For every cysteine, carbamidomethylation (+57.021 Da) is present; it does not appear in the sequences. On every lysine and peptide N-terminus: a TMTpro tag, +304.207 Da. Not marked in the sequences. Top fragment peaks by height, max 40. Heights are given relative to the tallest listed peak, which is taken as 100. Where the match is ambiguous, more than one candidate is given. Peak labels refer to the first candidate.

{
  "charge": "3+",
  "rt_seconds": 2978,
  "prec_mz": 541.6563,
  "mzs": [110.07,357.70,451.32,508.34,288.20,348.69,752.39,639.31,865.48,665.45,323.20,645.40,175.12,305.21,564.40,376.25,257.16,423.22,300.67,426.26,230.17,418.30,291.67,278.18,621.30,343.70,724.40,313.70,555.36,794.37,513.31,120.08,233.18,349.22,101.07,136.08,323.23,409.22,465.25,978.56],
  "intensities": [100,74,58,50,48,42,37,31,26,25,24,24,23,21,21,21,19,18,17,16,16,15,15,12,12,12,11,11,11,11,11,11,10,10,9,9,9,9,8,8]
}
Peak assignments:
y1+	451.32
y2+	564.40
y3+	665.45
b1+	376.25
b2+	513.31
b2++	257.16
b3++	300.67
b4++	357.70
b5++	423.22
b3-H2O++	291.67
b4-H2O++	348.69
immonium H	110.07
whole tag	305.21
First choice: AHSNMLTIK
Match probability: 98%
PTMs: only the fixed ones; Chemical formula: C59[13C]14H125N15[15N]4O19S; Precursor error: -0.0 ppm; Cleavages seen: 8 of 8; Observed mass: 1621.947 Da; Order not fixed by the main ion series: none
Probably co-isolated: CSSILLHGK (3+, m/z 541.66): y2+ 508.34, b3+ 639.31, y3+ 645.40, b4+ 752.39, b5+ 865.48, b6+ 978.56

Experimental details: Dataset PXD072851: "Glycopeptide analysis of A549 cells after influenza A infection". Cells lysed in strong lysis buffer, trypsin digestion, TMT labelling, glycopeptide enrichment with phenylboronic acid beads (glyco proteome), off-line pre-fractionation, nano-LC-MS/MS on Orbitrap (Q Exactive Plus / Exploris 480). Conditions of this sample: organism: Homo sapiens; influenza A virus; strain: A549; material: cells; fraction: F13. Cleaved with trypsin. Ions fragmented via HCD.